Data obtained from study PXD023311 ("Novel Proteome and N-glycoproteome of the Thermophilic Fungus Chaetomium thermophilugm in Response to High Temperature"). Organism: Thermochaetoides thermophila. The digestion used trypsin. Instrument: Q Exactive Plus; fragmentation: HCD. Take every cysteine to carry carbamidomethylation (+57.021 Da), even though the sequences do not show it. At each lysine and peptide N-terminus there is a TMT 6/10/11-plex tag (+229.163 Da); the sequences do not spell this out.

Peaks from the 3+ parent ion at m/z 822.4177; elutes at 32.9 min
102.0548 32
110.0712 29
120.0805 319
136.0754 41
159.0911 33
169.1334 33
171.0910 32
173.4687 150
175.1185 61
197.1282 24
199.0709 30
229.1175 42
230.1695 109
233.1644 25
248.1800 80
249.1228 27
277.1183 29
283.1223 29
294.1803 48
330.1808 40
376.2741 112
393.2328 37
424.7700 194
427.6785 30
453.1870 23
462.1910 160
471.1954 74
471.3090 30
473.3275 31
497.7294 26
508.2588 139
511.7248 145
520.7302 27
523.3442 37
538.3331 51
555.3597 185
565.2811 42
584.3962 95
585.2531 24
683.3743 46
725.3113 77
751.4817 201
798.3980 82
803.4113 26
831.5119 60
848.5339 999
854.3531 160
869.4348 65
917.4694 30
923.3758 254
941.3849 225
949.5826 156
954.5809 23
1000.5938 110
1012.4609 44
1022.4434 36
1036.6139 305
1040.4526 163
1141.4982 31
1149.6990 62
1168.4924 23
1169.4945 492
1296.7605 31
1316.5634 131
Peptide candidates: {"YN(+0.98)GCESVEFLSTPPVPGLLR": "very likely"}
Theoretical neutral mass: 2464.2511 Da
Share of listed intensity explained: 74%
Backbone bonds with an ion: 15 of 19
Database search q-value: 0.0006
Observed mass: 2464.231 Da
Order not fixed by the main ion series: P14-V15, P16-L19
Peak identities: E immonium at 102.0548, F immonium at 120.0805, Y immonium at 136.0754, internal PV-CO at 169.1334, y1 at 175.1185, internal PV at 197.1282, internal VE at 229.1175, intact tag at 230.1695, internal EF-CO at 249.1228, internal EF at 277.1183, internal PPV at 294.1803, b1 at 393.2328, y8++ at 424.7700, b2 at 508.2588, y5-NH3 at 538.3331, y5 at 555.3597, b3 at 565.2811, b4 at 725.3113, y7 at 751.4817, y8-NH3 at 831.5119, y8 at 848.5339, b5 at 854.3531, b6-H2O at 923.3758, b6 at 941.3849, y9 at 949.5826, a7 at 1012.4609, b7-H2O at 1022.4434, y10 at 1036.6139, b7 at 1040.4526, a8 at 1141.4982, y11 at 1149.6990, b8 at 1169.4945, y12 at 1296.7605, b9 at 1316.5634